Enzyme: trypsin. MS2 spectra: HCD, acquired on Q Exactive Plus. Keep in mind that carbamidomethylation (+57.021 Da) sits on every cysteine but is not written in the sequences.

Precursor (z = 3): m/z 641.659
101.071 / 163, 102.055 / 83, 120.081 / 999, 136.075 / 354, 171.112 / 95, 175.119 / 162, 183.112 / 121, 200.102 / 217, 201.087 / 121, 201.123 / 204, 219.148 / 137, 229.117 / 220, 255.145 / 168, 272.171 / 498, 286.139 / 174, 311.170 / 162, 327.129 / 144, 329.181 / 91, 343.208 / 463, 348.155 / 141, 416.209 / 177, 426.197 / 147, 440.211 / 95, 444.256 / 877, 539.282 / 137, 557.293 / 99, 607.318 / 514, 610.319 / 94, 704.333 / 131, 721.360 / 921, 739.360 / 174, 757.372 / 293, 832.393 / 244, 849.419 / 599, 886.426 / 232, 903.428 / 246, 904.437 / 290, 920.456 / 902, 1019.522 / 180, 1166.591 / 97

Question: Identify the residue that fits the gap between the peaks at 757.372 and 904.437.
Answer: With a residue mass of 147.068, phenylalanine (F) matches the gap of 147.065.

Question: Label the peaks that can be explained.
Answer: 101.071 (imm Q); 102.055 (imm E); 120.081 (imm F); 136.075 (imm Y); 171.112 (int(VA)); 175.119 (y1); 200.102 (int(AQ)); 201.087 (int(AE)); 201.123 (a2); 229.117 (b2); 255.145 (y2-17); 272.171 (y2); 286.139 (b3); 329.181 (int(GATV)); 343.208 (y3); 348.155 (int(AEF)); 416.209 (y7-18^2); 440.211 (b5-18); 444.256 (y4); 539.282 (b6-18); 557.293 (b6); 607.318 (y5); 610.319 (b7-18); 704.333 (y6-17); 721.360 (y6); 739.360 (b8-18); 757.372 (b8); 832.393 (y7-17); 849.419 (y7); 886.426 (b9-18); 903.428 (y8-17); 904.437 (b9); 920.456 (y8); 1019.522 (y9); 1166.591 (y10)

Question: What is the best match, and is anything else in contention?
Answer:
#1 LDGATVAEFVAQNYTAPR (99%)

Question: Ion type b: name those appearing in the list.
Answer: b2, b3, b6, b8 and b9.

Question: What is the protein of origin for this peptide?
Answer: Alpha-MPP (AXG93_2931s1140, A0A176VX73), residues 246 to 263.

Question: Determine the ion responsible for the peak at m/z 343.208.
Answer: Assignment for m/z 343.208: y3, i.e. the last 3 residues (APR), charge 1+.

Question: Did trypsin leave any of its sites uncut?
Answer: No site was missed.